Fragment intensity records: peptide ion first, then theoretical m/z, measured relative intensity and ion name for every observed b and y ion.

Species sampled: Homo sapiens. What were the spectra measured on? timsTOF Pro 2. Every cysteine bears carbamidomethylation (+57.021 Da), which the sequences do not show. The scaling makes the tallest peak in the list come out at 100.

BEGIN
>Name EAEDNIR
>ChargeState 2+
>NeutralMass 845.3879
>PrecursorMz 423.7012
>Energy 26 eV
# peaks
[288.2030, 22] y2
[402.2459, 41] y3
[517.2729, 40] y4
[646.3155, 100] y5
[717.3526, 40] y6
END

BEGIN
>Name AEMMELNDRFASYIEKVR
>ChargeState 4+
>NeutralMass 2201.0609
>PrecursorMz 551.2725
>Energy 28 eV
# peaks
[322.7081, 72] y5(2+)
[332.1275, 37] b3
[402.2823, 36] y3
[447.7558, 85] y7(2+)
[531.3250, 52] y4
[634.8591, 34] y10(2+)
[644.4090, 39] y5
[692.3726, 32] y11(2+)
[705.2946, 38] b6
[749.3940, 44] y12(2+)
[805.9361, 100] y13(2+)
[807.4723, 32] y6
[870.4574, 73] y14(2+)
[894.5043, 45] y7
[935.9777, 34] y15(2+)
[965.5414, 47] y8
[1112.6099, 7] y9
END

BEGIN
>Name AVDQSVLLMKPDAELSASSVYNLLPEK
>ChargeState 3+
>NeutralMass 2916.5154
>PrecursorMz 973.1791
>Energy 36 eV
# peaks
[373.2082, 100] y3
[414.1983, 45] b4
[486.2922, 56] y4
[575.3112, 62] y10(2+)
[600.2988, 24] b6
[654.3457, 23] y12(2+)
[713.3828, 67] b7
[713.4192, 15] y6
[775.4091, 24] y14(2+)
[805.9266, 46] b15(2+)
[826.4669, 16] b8
[849.4426, 50] b16(2+)
[876.4825, 19] y7
[916.9675, 40] y17(2+)
[928.4771, 37] b18(2+)
[957.5074, 30] b9
[971.9932, 45] b19(2+)
[975.5510, 27] y8
[981.0150, 43] y18(2+)
[1021.5273, 27] b20(2+)
[1046.5352, 32] y19(2+)
[1085.6023, 25] b10
[1149.6150, 34] y10
[1160.0804, 14] b22(2+)
[1216.6226, 46] b23(2+)
[1220.6521, 6] y11
[1252.6694, 30] y23(2+)
[1273.1646, 25] b24(2+)
[1297.6820, 12] b12
[1307.6842, 6] y12
END

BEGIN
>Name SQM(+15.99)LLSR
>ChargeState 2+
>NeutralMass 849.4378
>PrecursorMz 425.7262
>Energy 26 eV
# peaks
[216.0979, 5] b2
[262.1510, 19] y2
[363.1333, 9] b3
[375.2350, 25] y3
[476.2173, 5] b4
[488.3191, 34] y4
[589.3014, 6] b5
[635.3545, 100] y5
[763.4131, 4] y6
END